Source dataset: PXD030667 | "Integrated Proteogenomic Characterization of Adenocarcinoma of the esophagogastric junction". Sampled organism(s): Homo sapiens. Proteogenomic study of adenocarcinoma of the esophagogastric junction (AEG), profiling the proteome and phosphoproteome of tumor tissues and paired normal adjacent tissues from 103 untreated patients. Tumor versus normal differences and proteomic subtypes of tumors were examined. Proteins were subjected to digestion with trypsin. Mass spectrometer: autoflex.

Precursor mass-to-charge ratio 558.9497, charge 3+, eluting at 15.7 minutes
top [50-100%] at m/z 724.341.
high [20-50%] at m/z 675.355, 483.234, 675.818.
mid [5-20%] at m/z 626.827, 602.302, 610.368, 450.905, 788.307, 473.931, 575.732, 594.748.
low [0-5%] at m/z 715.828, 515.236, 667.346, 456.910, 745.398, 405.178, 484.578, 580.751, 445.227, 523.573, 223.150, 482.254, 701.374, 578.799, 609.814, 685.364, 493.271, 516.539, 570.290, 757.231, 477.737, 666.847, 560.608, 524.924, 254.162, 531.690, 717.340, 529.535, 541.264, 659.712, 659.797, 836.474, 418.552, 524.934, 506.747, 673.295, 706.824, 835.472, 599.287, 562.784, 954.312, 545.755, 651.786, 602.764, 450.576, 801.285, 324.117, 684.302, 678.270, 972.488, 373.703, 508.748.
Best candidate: VKPPGGHS(ph)PQVNHLK 90%
Modifications: phosphorylation on S8
Bonds covered: 4 of 14
Neutral mass: 1673.827 Da
Stretches of unproven order: V1-K2, P4-S8, P9-Q10, V11-K15
Identified fragments: [(483.234, "y13 3+"), (610.368, "y5"), (626.827, "y12-H3PO4 2+"), (675.355, "y13-H3PO4 2+"), (675.818, "y12 2+"), (715.828, "y13-NH3 2+"), (724.341, "y13 2+"), (835.472, "y7"), (836.474, "y7 isotope")]